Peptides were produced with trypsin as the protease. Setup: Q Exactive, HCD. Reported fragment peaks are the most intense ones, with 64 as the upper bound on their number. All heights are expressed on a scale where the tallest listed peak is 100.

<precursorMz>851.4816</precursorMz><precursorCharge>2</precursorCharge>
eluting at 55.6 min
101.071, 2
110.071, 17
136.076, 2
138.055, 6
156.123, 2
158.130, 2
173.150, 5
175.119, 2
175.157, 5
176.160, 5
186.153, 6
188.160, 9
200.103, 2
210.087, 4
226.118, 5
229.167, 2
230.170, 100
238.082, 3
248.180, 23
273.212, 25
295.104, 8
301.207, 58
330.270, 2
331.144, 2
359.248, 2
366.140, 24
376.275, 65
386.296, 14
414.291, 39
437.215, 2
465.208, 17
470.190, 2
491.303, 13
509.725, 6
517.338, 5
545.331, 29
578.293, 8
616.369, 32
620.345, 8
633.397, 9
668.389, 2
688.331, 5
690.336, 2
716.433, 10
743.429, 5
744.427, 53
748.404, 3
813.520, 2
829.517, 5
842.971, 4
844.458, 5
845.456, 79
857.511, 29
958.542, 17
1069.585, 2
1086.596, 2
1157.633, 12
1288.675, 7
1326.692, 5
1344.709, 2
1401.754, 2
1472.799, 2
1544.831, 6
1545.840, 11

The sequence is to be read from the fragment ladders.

A precursor at m/z 851.4816 with charge 2+ means a neutral mass of 1700.949 Da.

Reading the y ions from the C-terminus, with water plus a proton (19.018) as the start:
y1 376.275: +357.257 = K(+229.16)
y2 491.303: +115.028 = D
y3 620.345: +129.042 = E
y4 748.404: +128.059 = Q
y5 845.456: +97.052 = P
y6 958.542: +113.086 = L/I
y7 1086.596: +128.054 = Q
y8 1157.633: +71.037 = A
y9 1288.675: +131.042 = M
y10 1401.754: +113.079 = L/I
Last y ion to whole peptide (MH+): 300.20 = A with the terminal +229.16

b ladder, read from the N-terminal end, beginning with a proton (1.007):
b1 301.207: +300.200 = A with the terminal +229.16
b2 414.291: +113.084 = L/I
b3 545.331: +131.040 = M
b4 616.369: +71.038 = A
b5 744.427: +128.058 = Q
b6 857.511: +113.084 = L/I
b? 1326.692: +469.181 = a gap (residues unknown)
From: last b ion; to: whole peptide (MH+ - H2O); difference: 357.25 = K(+229.16)

Sequence matched: (+229.16)-AIMAQLPQEDK(+229.16) (theoretical mass 1700.954 Da). Note that the steps do not separate L from I.

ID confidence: almost certain
Peaks accounted for:
y1 +K(+229.16) 376.275
y2 +D 491.303
y3 +E 620.345
y4 +Q 748.404
y5 +P 845.456
y6 +L 958.542
y7 +Q 1086.596
y8 +A 1157.633
y9 +M 1288.675
y10 +I 1401.754
b1 +(+229.16)-A 301.207
b2 +I 414.291
b3 +M 545.331
b4 +A 616.369
b5 +Q 744.427
b6 +L 857.511
b10 1326.692
y1-NH3 359.248
a1 273.212
a2 386.296
a3 517.338
a5 716.433
a6 829.517
prec-NH3 2+ 842.971
internal-AQ 200.103
internal-PQ 226.118
internal-MAQ 331.144
internal-PQED 470.190
immonium Q 101.071
whole tag 230.170